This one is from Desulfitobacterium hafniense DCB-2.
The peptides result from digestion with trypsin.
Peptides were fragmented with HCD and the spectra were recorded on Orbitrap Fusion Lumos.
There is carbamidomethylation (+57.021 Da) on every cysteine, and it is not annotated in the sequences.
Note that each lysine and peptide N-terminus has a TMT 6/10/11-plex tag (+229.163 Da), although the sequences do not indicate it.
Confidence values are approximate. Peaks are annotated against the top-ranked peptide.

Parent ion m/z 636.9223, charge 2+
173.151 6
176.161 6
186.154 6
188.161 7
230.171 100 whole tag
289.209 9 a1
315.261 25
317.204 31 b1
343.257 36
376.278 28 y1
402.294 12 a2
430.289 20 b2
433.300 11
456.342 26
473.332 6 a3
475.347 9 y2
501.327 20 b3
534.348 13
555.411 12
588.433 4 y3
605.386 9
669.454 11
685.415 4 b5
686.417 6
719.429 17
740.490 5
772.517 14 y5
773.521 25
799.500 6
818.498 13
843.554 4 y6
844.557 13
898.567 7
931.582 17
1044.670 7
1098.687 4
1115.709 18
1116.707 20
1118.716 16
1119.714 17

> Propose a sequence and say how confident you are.
SIAPSLVK, 0.99

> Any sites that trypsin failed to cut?
Missed sites: 0.

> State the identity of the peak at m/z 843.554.
The m/z 843.554 peak is y6, meaning the last 6 residues (APSLVK), charge 1+.

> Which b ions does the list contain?
b1, b2, b3 and b5.

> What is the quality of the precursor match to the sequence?
Against the calculated m/z of 636.9182, the error is +6.4 ppm.